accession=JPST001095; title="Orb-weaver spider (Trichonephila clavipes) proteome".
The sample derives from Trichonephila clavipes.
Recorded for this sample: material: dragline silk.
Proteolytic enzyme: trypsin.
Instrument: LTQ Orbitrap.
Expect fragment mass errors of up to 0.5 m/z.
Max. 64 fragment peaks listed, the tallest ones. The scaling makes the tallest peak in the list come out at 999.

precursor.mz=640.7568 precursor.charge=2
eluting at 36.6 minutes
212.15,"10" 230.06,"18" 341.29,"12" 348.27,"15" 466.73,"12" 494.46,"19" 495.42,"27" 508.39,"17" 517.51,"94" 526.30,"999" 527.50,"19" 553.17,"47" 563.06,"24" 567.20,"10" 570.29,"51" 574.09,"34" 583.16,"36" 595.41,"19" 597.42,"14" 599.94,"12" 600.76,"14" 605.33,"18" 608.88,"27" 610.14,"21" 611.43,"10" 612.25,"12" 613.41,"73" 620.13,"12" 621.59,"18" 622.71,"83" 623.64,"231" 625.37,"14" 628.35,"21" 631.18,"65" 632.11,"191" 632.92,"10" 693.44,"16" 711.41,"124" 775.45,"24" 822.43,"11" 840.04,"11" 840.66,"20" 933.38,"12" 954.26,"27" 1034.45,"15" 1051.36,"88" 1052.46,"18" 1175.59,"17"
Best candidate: DNPNESEM[Oxidation]NSK
Probability correct: 99%
Modified residues: oxidation on M8; Calculated mass: 1279.4987 Da; Explained intensity: 63%; Cleavages seen: 5 of 10; Observed mass: 1279.499 Da; Order not shown by the fragments: N4-E5, S6-E7, M8-K11
Ion assignments:
495.42  y4
711.41  y6
954.26  y8
1051.36  y9
526.30  y9++
583.16  y10++
570.29  b5
517.51  y9-H2O++
553.17  b5-NH3
632.11  parent-H2O++
1052.46  y9 isotope